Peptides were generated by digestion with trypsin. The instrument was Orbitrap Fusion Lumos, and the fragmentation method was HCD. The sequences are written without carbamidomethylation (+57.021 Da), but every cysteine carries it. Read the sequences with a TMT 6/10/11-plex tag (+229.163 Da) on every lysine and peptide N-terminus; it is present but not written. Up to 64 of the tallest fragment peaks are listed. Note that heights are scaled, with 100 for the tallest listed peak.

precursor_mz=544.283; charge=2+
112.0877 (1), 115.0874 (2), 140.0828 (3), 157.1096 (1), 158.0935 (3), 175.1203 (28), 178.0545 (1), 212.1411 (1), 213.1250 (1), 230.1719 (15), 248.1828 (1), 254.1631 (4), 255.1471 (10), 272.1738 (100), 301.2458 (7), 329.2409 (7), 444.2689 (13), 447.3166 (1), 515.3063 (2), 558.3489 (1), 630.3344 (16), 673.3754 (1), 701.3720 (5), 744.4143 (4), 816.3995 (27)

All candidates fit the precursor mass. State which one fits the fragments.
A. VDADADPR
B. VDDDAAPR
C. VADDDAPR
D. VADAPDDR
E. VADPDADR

A, that is, VDADADPR. For the b and y ions, the match counts are 8 for A, 5 for B, 6 for C, 3 for D and 3 for E.

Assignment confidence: 99%
Identified fragments: 272.1738 is y2, 175.1203 is y1, 816.3995 is b6, 630.3344 is b4, 230.1719 is cleaved tag, 444.2689 is b2, 255.1471 is y2-NH3, 329.2409 is b1, 301.2458 is a1, 701.3720 is b5, 254.1631 is y2-H2O, 158.0935 is y1-NH3, 515.3063 is b3, 112.0877 is imm R-NH3, 673.3754 is a5, 157.1096 is y1-H2O